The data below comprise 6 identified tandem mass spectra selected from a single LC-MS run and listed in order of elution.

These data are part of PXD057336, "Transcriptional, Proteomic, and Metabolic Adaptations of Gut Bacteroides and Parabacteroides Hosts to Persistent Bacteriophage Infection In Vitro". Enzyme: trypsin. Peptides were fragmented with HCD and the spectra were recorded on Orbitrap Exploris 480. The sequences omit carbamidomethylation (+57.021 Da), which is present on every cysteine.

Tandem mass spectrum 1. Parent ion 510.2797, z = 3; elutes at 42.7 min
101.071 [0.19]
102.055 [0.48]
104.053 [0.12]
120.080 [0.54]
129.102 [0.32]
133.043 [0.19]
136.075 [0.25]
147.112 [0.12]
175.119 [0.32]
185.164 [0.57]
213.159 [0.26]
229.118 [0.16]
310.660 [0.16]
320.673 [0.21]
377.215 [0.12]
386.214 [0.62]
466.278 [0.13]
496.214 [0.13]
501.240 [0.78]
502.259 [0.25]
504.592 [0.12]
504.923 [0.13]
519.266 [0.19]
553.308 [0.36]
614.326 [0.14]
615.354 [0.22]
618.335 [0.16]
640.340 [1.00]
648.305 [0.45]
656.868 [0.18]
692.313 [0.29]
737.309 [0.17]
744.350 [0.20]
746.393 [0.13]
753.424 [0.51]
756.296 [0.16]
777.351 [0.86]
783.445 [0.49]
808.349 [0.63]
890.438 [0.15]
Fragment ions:
mz,ion
101.071,Imm-Q
175.119,y1
519.266,b5
615.354,y5
618.335,b6
746.393,b7
783.445,y7
Candidate sequences:
  GHPQVVQPAIQQAR (prob. 90%)
Backbone bonds with an ion: 5 of 13
Stretches of unproven order: G1-V5, P8-A9, I10-A13
Probably mixed in: SREQFELSSYKR, 3+, precursor 510.59. Ions: y3 466.278, b4 501.240, y4 553.308, y5 640.340, b5 648.305, y6 753.424, b6 777.351, b7 890.438

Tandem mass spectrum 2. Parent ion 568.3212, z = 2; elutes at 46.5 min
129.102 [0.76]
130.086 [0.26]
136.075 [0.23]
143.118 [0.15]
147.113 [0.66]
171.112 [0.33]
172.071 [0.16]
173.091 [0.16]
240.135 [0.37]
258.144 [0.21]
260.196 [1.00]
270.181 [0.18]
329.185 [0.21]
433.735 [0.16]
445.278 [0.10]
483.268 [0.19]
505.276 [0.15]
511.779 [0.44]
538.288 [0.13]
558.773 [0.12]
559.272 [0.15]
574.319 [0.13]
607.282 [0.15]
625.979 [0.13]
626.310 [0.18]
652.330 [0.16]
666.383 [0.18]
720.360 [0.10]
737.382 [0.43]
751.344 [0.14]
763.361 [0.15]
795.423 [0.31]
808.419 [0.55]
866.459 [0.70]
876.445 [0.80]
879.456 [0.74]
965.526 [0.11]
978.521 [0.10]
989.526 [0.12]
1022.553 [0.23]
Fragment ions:
mz,ion
129.102,y1-H2O
130.086,y1-NH3
136.075,Imm-Y
143.118,a2
147.113,y1
171.112,b2
260.196,y2
270.181,b3
433.735,y7(2+)
483.268,y8(2+)
511.779,y9(2+)
538.288,y4
666.383,y5
795.423,y6
866.459,y7
876.445,b8
965.526,y8
989.526,b9
1022.553,y9
Candidate sequences:
  LGVAEKYDIK (prob. 99%)
Backbone bonds with an ion: 8 of 9
Stretches of unproven order: Y7-D8
Probably mixed in: ASVAAYEAQVK, 2+, precursor 568.80. Ions: b3 258.144, y4 445.278, y5 574.319, y6 737.382, b8 763.361, y7 808.419, y8 879.456, y9 978.521

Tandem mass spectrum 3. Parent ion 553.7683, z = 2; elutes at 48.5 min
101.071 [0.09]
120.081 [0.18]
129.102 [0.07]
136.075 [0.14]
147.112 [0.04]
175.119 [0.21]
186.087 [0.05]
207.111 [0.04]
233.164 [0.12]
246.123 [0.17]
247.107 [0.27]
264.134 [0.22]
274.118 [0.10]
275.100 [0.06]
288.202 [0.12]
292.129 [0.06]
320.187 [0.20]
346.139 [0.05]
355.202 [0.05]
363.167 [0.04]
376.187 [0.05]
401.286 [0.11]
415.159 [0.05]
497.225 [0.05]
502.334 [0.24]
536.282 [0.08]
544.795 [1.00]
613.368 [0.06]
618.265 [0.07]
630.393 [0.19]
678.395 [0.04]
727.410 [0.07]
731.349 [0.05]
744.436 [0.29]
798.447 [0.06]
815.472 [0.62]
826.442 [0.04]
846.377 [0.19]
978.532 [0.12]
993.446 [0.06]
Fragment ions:
mz,ion
120.081,Imm-F
129.102,y1-H2O
147.112,y1
233.164,a2
376.187,b3
497.225,y8(2+)
618.265,y5
731.349,y6
846.377,y7
993.446,y8
Candidate sequences:
  LFDLSHCSK (prob. 90%)
Backbone bonds with an ion: 5 of 8
Stretches of unproven order: S5-S8
Probably mixed in: QYANQTLLR, 2+, precursor 553.80. Ions: y1 175.119, y2 288.202, b2 292.129, b3 363.167, y3 401.286, y4 502.334, y5 630.393, y6 744.436, y7 815.472, y8 978.532

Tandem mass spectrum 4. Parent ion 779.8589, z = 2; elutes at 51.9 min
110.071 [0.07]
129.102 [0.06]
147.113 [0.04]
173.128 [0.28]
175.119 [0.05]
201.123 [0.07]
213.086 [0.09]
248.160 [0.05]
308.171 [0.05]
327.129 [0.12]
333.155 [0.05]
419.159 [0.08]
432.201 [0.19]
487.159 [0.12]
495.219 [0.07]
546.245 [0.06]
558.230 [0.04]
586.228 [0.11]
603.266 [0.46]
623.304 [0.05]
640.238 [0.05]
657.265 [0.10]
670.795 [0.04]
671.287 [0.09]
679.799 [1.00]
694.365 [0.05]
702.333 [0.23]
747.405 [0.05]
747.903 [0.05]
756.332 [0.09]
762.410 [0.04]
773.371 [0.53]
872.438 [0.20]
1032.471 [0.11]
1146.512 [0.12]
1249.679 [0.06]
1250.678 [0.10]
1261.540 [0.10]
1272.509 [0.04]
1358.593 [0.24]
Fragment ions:
mz,ion
173.128,a2
175.119,y1
201.123,b2
213.086,internal-PD
327.129,internal-PDN
432.201,y3
487.159,internal-PDNC
546.245,y4
586.228,internal-PDNCV
603.266,y5
657.265,internal-PDNCVA
670.795,y12-H2O(2+)
671.287,y12-NH3(2+)
679.799,y12(2+)
702.333,y6
773.371,y7
872.438,y8
1032.471,y9
1146.512,y10
1261.540,y11
1358.593,y12
Candidate sequences:
  SIPDNCVAVGNPCR (prob. 99%)
Backbone bonds with an ion: 11 of 13
Stretches of unproven order: S1-I2, P12-C13

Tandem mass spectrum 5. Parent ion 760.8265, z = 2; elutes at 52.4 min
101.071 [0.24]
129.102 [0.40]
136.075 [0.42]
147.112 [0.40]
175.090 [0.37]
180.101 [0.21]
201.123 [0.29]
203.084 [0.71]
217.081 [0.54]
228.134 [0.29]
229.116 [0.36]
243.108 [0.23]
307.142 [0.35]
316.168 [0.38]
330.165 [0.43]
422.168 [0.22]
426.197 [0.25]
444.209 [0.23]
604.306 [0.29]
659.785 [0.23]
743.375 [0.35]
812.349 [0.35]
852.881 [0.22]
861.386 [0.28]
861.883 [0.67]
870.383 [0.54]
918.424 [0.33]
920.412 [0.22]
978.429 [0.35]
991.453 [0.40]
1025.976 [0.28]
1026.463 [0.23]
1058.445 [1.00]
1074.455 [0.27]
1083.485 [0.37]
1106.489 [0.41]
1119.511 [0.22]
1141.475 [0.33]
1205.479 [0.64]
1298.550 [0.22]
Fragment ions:
mz,ion
129.102,y1-H2O
136.075,Imm-Y
147.112,y1
175.090,a2
203.084,b2
316.168,b3
659.785,y12(2+)
870.383,y8
1058.445,y10
1141.475,y11-CH4SO
1205.479,y11
Candidate sequences:
  AMIM(ox)GMSSEAGYEK (prob. 85%)
  AMIMGM(ox)SSEAGYEK (prob. 5%)
The site of the modification is ambiguous.
Backbone bonds with an ion: 5 of 13
Stretches of unproven order: A1-M2, G5-M6, S7-E13

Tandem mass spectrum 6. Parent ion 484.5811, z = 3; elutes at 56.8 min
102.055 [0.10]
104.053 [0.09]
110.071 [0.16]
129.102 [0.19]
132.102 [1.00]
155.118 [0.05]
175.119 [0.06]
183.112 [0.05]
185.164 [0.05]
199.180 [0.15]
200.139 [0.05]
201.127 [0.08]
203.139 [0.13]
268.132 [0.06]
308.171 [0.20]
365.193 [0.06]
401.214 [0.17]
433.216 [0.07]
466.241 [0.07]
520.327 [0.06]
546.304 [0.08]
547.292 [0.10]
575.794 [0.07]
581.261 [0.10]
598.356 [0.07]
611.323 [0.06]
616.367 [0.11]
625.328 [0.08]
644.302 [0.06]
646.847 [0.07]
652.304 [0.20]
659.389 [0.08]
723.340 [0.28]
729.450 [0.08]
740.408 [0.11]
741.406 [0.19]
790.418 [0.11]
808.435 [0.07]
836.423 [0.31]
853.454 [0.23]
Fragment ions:
mz,ion
102.055,a1
104.053,Imm-M
110.071,Imm-H
175.119,y1
401.214,y3
433.216,b4-H2O
546.304,b5-H2O
644.302,y5
659.389,b6-H2O
790.418,b7-H2O
808.435,b7
Candidate sequences:
  EALHIIMNEPER (prob. 90%)
Backbone bonds with an ion: 3 of 11
Stretches of unproven order: E1-M7, N8-E9, P10-E11